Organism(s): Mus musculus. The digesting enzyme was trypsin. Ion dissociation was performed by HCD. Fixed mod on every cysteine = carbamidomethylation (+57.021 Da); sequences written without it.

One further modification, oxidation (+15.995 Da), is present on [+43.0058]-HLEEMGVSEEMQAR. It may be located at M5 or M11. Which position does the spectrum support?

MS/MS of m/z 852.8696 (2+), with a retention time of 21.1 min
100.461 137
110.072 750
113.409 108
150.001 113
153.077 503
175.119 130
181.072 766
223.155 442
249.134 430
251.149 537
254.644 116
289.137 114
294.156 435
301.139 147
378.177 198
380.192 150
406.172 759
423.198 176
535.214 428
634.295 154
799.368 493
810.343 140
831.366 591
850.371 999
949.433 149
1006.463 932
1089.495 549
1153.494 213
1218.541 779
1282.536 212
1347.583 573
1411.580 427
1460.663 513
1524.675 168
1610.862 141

A modification at M5 accounts for y5 at 634.295, y7 at 850.371 and y9 at 1006.463, whereas one at M11 does not. M5 carries the modification: [+43.0058]-HLEEM[+15.9949]GVSEEMQAR.

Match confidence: fairly confident
Ion assignments:
immonium H 110.072
a1 153.077
y1 175.119
b1 181.072
b2 294.156
b3 423.198
y5 634.295
y7 850.371
y8 949.433
y9 1006.463
y10-CH4SO 1089.495
y10 1153.494
y11-CH4SO 1218.541
y11 1282.536
y12-CH4SO 1347.583
y12 1411.580
y13-CH4SO 1460.663
y13 1524.675